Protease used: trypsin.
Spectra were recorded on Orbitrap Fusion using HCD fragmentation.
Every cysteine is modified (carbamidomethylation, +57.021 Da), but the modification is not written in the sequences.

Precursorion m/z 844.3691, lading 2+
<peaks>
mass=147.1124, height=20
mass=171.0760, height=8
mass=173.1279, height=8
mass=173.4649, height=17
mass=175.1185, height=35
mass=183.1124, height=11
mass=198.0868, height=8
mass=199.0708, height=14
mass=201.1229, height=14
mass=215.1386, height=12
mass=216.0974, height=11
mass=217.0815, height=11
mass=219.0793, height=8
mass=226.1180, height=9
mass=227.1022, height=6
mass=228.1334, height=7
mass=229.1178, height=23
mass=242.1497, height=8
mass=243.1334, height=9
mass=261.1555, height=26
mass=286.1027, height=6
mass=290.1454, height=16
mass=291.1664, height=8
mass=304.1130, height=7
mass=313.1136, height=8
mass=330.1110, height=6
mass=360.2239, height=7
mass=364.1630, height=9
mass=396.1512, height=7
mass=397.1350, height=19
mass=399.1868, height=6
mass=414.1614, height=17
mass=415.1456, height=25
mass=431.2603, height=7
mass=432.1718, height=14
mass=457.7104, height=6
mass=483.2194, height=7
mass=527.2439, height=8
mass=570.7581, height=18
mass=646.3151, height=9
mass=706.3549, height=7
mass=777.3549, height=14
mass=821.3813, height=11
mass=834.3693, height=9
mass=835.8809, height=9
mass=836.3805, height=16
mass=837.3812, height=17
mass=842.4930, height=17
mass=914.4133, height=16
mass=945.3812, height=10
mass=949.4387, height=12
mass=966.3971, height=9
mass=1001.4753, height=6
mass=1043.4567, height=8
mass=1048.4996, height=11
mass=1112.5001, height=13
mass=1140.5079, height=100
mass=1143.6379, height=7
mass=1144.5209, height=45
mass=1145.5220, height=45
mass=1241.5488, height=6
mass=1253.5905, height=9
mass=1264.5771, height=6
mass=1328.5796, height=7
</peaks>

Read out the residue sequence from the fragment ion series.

Precursor m/z 844.3691, charge 2+, neutral mass 1686.724 Da.

The y series is read from the C-terminus and starts from water plus a proton (19.018):
y1 147.1124: +128.0946 = K
y2 261.1555: +114.0431 = N
y3 360.2239: +99.0684 = V
y4 431.2603: +71.0364 = A
y6 706.3549: +275.0946 = possibly M(+15.99) + Q (order not shown)
y7 821.3813: +115.0264 = D
y8 949.4387: +128.0574 = Q
y9 1112.5001: +163.0614 = Y
y10 1241.5488: +129.0487 = E
y11 1328.5796: +87.0308 = S
Step from the last y ion to MH+: 359.15 = a gap, not read here

So far the sequence reads (359.15 Da)SEYQD(275.0946 Da)AVNK, with masses in place of the unread parts.

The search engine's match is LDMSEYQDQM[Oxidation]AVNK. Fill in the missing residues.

359.15 Da is LDM, whose residues add up to 359.151.
275.0946 Da is QM[Oxidation], whose residues add up to 275.094.
Whole peptide: calculated 1686.723 Da, measured 1686.724.

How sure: 99%
Peak labels:
147.1124  y1
201.1229  a2
229.1178  b2
261.1555  y2
360.2239  y3
431.2603  y4
706.3549  y6
821.3813  y7
949.4387  y8
1048.4996  y9-CH4SO
1112.5001  y9
1241.5488  y10
1264.5771  y11-CH4SO
1328.5796  y11
Looks chimeric with: QSDTLPEHMNLEDR, charge 2, m/z 842.88; its peaks: y1 175.1185, b2 216.0974, y2 290.1454, b4 432.1718, y5 646.3151, y6 777.3549, y7 914.4133, y8 1043.4567, y9 1140.5079, y10 1253.5905